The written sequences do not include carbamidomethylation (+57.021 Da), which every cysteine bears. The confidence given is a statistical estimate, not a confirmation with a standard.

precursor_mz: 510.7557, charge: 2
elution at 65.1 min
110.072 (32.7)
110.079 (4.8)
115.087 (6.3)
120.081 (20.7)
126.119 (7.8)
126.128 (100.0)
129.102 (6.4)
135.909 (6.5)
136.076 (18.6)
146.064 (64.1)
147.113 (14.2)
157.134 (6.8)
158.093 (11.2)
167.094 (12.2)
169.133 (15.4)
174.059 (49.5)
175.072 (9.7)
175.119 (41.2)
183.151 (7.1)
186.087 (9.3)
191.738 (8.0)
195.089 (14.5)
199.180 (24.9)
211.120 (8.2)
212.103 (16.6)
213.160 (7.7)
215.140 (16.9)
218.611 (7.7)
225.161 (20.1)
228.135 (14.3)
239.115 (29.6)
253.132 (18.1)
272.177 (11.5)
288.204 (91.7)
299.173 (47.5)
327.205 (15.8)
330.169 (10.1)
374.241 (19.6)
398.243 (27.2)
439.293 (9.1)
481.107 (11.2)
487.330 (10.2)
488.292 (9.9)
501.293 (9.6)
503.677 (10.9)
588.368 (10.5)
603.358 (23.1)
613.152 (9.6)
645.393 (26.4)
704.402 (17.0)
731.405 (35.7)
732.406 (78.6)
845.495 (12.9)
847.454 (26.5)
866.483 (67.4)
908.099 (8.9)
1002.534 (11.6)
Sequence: [Acetyl]-MDSGTINIK
Probability: 0.99
Theoretical neutral mass: 1019.4957 Da | Precursor error: +1.1 ppm | Explained intensity: 18% | Observed mass: 1019.497 Da | Residues whose order the peaks leave open: D2-S3, N7-I8
Fragment ions:
110.072 (32.7) = ?
110.079 (4.8) = ?
115.087 (6.3) = ?
120.081 (20.7) = ?
126.119 (7.8) = ?
126.128 (100.0) = ?
129.102 (6.4) = y1-H2O
135.909 (6.5) = ?
136.076 (18.6) = ?
146.064 (64.1) = a1
147.113 (14.2) = y1
157.134 (6.8) = ?
158.093 (11.2) = ?
167.094 (12.2) = ?
169.133 (15.4) = ?
174.059 (49.5) = b1
175.072 (9.7) = ?
175.119 (41.2) = ?
183.151 (7.1) = ?
186.087 (9.3) = ?
191.738 (8.0) = ?
195.089 (14.5) = ?
199.180 (24.9) = ?
211.120 (8.2) = ?
212.103 (16.6) = ?
213.160 (7.7) = ?
215.140 (16.9) = ?
218.611 (7.7) = ?
225.161 (20.1) = ?
228.135 (14.3) = ?
239.115 (29.6) = ?
253.132 (18.1) = ?
272.177 (11.5) = ?
288.204 (91.7) = ?
299.173 (47.5) = ?
327.205 (15.8) = ?
330.169 (10.1) = ?
374.241 (19.6) = y3
398.243 (27.2) = ?
439.293 (9.1) = ?
481.107 (11.2) = ?
487.330 (10.2) = y4
488.292 (9.9) = ?
501.293 (9.6) = ?
503.677 (10.9) = ?
588.368 (10.5) = y5
603.358 (23.1) = ?
613.152 (9.6) = ?
645.393 (26.4) = y6
704.402 (17.0) = ?
731.405 (35.7) = ?
732.406 (78.6) = ?
845.495 (12.9) = ?
847.454 (26.5) = y8
866.483 (67.4) = ?
908.099 (8.9) = ?
1002.534 (11.6) = ?

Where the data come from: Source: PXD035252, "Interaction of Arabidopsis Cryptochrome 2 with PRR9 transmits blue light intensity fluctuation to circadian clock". Taxonomy: Arabidopsis thaliana. Cleavage enzyme: trypsin. Fragmentation was carried out by HCD, with Orbitrap Fusion Lumos as the instrument.